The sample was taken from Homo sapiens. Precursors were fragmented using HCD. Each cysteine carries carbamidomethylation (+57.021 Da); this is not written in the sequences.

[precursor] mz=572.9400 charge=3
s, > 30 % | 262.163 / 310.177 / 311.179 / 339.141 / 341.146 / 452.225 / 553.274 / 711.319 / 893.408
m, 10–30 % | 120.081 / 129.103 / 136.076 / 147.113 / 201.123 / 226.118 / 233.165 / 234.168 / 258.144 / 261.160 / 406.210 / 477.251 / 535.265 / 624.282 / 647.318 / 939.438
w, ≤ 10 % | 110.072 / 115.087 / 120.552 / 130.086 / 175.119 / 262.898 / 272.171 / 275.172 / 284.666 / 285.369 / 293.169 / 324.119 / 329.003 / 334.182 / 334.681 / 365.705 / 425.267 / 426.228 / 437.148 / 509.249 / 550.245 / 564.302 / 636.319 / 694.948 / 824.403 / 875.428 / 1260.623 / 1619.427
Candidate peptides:
#1 NSHITPQDLSM(ox)AMQK, probability 99%
Molecular formula: C70H117N21O25S2
Monoisotopic mass: 1715.7971 Da
Precursor error: +0.6 ppm
Bonds covered: 11 of 14
Species: Homo sapiens
Labelled peaks:
553.274 → b5
711.319 → y6
452.225 → b4
341.146 → int(PQD)
893.408 → b8
339.141 → b3
129.103 → y1-H2O
647.318 → y6-CH4SO
147.113 → y1
477.251 → y4
535.265 → b5-H2O
226.118 → int(PQ)
258.144 → y2-NH3
939.438 → y8
201.123 → int(LS)
624.282 → y5
406.210 → y3
130.086 → y1-NH3
824.403 → y7
875.428 → y8-CH4SO
275.172 → y2
110.072 → imm. H